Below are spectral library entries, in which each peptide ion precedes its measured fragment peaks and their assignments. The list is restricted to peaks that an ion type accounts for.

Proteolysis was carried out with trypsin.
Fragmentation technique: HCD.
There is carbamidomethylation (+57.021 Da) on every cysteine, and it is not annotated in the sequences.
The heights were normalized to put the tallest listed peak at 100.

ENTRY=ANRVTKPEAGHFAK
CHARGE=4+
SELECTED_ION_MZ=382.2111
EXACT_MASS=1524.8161
Ion m/z       Relative %    ion
110.071       38            H immonium
112.087       5             R-17 immonium
120.081       38            F immonium
129.102       100           y1-18
130.086       17            y1-17
147.113       24            y1
158.092       5             a2
167.093       3             GH-28 internal
169.060       3             b2-17
183.112       4             y3^2
186.087       6             b2
195.087       5             GH internal
199.108       16            PE-28 internal
200.140       3             y2-18
201.124       4             y2-17
218.150       15            y2
227.102       14            PE internal
230.149       4             TK internal
251.642       5             y4^2
266.124       6             AGH internal
280.151       3             y5^2
285.134       5             HF internal
286.148       22            y8^3
314.192       3             a3
315.670       3             y6^2
325.159       4             b3-17
342.189       18            b3
357.225       3             RVT internal
365.218       15            y3
371.185       8             y7-18^2
377.709       3             precursor-18^4
377.956       8             precursor-17^4
387.874       6             b11^3
395.166       3             EAGH internal
413.261       3             a4
419.715       4             y8-18^2
428.718       33            y8^2
441.255       9             b4
485.317       3             RVTK internal
485.599       6             y13^3
492.220       9             PEAGH internal
512.783       5             b10^2
514.310       10            a5
524.292       6             b5-18
542.304       19            b5
581.308       14            b11^2
630.335       14            y6
639.286       3             PEAGHF internal
670.397       16            b6
741.366       3             y7-18
759.378       13            y7
856.430       3             y8
P(correct): 99%

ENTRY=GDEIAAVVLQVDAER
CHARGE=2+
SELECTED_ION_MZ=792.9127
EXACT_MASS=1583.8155
Ion m/z       Relative %    ion
143.118       37            AV-28 internal
171.113       44            AV internal
173.056       28            b2
175.119       34            y1
185.128       7             IA internal
215.139       6             EI-28 internal
242.150       21            LQ internal
243.133       7             EI internal
245.076       6             DE internal
270.181       18            AVV internal
302.098       49            b3
341.218       10            VLQ internal
375.198       35            y3
387.189       10            a4
415.182       12            b4
458.224       9             a5
486.215       15            b5
490.223       16            y4
529.264       12            a6
557.252       21            b6
589.293       17            y5
628.325       9             a7
656.325       28            b7
700.320       6             y6-17
717.351       39            y6
755.398       18            b8
830.436       67            y7
929.504       100           y8
1028.573      60            y9
1099.611      63            y10
1170.648      65            y11
P(correct): 99%

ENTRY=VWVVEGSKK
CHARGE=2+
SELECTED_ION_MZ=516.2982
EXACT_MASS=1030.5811
Ion m/z       Relative %    ion
72.081        92            V immonium
84.045        2             E-18 immonium
84.081        31            K-17 immonium
101.107       2             K immonium
129.102       55            y1-18
130.086       7             y1-17
147.113       15            y1
159.092       24            W immonium
171.149       8             VV-28 internal
198.124       4             SK-18 internal
199.144       7             VV internal
201.123       3             VE-28 internal
216.134       11            SK internal
229.116       4             VE internal
255.145       5             GSK-18 internal
256.093       2             EGS-18 internal
257.196       2             y2-18
258.160       78            a2
273.155       6             GSK internal
274.103       2             EGS internal
275.208       11            y2
286.155       100           b2
362.240       6             y3
373.172       3             VEGS internal
385.224       14            b3
401.251       3             y4-18
402.198       4             EGSK internal
419.261       22            y4
458.251       6             y8-17^2
466.763       17            y8^2
530.294       7             y5-18
548.304       22            y5
629.363       3             y6-18
647.372       56            y6
728.431       4             y7-18
746.440       99            y7
932.520       14            y8
P(correct): 99%

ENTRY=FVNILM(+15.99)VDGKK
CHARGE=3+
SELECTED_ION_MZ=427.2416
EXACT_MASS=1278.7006
Ion m/z       Relative %    ion
104.053       6             M immonium
120.081       100           F immonium
129.102       14            y1-18
130.086       4             y1-17
147.113       5             y1
186.124       9             GK internal
200.139       33            NI-28 internal
214.119       7             VN internal
219.149       46            a2
228.134       9             NI internal
247.144       11            b2
261.127       2             LM(+15.99) internal
301.151       2             DGK internal
332.229       8             y3
341.219       3             NIL internal
361.187       9             b3
371.726       2             y7-64^2
403.723       4             y7^2
429.248       2             y4-18
446.276       3             a4
447.256       9             y4
460.267       3             y8^2
474.273       5             b4
485.291       4             y9-64^2
508.778       2             y9-17^2
517.289       20            y9^2
546.325       11            y5
566.823       5             y10^2
629.363       7             y6-64
693.361       8             y6
742.445       10            y7-64
806.443       15            y7
P(correct): 99%

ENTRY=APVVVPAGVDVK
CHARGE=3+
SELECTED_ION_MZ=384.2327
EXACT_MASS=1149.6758
Ion m/z       Relative %    ion
84.081        23            K-17 immonium
129.102       56            y1-18
130.086       24            y1-17
141.102       33            a2
147.113       61            y1
157.097       19            GV internal
169.097       56            b2
169.133       35            PV-28 internal
171.149       9             VV-28 internal
187.108       17            VD-28 internal
197.128       47            PV internal
199.144       16            VV internal
215.102       9             VD internal
226.118       12            PAG internal
228.134       7             AGV internal
228.171       7             y2-18
230.641       1             y4^2
240.170       6             a3
246.181       90            y2
250.155       10            b3-18
259.151       1             y5^2
268.165       63            b3
272.124       42            GVD internal
296.196       53            PVV internal
298.211       1             VVV internal
325.186       11            VPAG internal
339.238       38            a4
343.160       20            AGVD internal
343.198       50            y7^2
361.207       30            y3
367.233       100           b4
371.194       5             GVDV internal
395.265       38            PVVV internal
438.307       29            a5
440.214       40            PAGVD internal
460.276       8             y4
466.302       92            b5
517.298       88            y5
539.284       5             PAGVDV internal
563.356       5             b6
588.335       49            y6
685.388       36            y7
691.411       4             b8
784.456       2             y8
883.528       1             y9
P(correct): 99%

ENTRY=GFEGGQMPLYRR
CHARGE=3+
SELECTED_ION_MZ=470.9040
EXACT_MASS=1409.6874
Ion m/z       Relative %    ion
101.071       9             Q immonium
102.055       10            E immonium
104.053       2             M immonium
112.087       6             R-17 immonium
115.050       3             GG internal
120.081       100           F immonium
157.109       1             y1-18
158.093       1             y1-17
169.061       7             EG-18 internal
175.119       18            y1
177.102       94            a2
183.150       5             PL-28 internal
186.088       6             GQ internal
187.072       2             EG internal
205.097       22            b2
211.144       3             PL internal
243.109       16            GGQ internal
249.123       3             FE-28 internal
277.118       1             FE internal
334.140       1             b3
344.203       2             y5-17^2
352.714       12            y5^2
372.151       2             EGGQ internal
418.235       6             y6^2
464.900       2             precursor-18^3
473.749       3             y7-17^2
482.264       1             y7^2
502.260       1             y8-17^2
510.774       8             y8^2
530.313       2             PLYR internal
530.773       2             y9-17^2
539.285       64            y9^2
590.345       2             y4-17
594.801       15            y10-18^2
603.806       80            y10^2
687.394       18            y5-17
704.420       6             y5
818.435       4             y6-17
P(correct): 85%
Competing matches: GFEGGQMPIYRR 10%